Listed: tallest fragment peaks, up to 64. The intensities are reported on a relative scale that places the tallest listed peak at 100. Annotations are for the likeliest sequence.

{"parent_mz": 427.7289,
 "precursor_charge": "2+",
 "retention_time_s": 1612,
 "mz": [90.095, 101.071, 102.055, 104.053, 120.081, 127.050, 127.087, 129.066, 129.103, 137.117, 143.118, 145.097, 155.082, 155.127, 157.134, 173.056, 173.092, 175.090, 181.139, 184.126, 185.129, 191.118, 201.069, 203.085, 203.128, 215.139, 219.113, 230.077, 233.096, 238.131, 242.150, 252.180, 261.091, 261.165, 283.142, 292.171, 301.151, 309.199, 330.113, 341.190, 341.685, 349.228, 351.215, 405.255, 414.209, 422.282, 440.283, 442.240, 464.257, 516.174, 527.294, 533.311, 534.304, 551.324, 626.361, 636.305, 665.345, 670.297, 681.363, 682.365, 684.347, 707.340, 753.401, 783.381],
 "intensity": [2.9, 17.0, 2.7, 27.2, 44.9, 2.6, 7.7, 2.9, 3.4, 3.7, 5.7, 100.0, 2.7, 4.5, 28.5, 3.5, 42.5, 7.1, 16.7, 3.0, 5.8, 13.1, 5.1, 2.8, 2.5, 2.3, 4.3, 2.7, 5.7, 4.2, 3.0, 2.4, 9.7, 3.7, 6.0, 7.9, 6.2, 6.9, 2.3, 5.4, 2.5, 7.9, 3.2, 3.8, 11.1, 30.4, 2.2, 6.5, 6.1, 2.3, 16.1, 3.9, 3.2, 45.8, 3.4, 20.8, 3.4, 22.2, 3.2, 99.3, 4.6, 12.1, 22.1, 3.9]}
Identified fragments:
mz,ion
181.139,y1 +R(+6.02)
309.199,y2 +Q
422.282,y3 +L
551.324,y4 +E
682.365,y5 +M
341.685,y5^2
753.401,y6 +A
173.092,b2 +TA
292.171,y2-NH3
405.255,y3-NH3
533.311,y4-H2O
665.345,y5-NH3
155.082,b2-H2O
145.097,a2
175.090,internal AM-CO
203.085,internal AM
233.096,internal ME-CO
242.150,internal LQ
261.091,internal ME
101.071,imm Q
102.055,imm E
104.053,imm M
Ranking:
* TAMELQR(+6.02) [secure]
Mods: a heavy SILAC label on R7
Molecular formula: C28[13C]6H61N11O12S
Monoisotopic mass: 853.4423 Da
Error: +1.1 ppm
Backbone bonds with an ion: 6 of 6
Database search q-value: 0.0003

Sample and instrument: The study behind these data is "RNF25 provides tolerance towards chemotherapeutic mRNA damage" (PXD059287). Origin (species): Homo sapiens. Conditions of this sample: strain: HAP1; material: cells; dose: 5 µM; time: 4 hours; extract: diGly (ubiquitin remnant) peptide enrichment. Protease used: trypsin. Spectra were recorded on Q Exactive Plus using HCD fragmentation.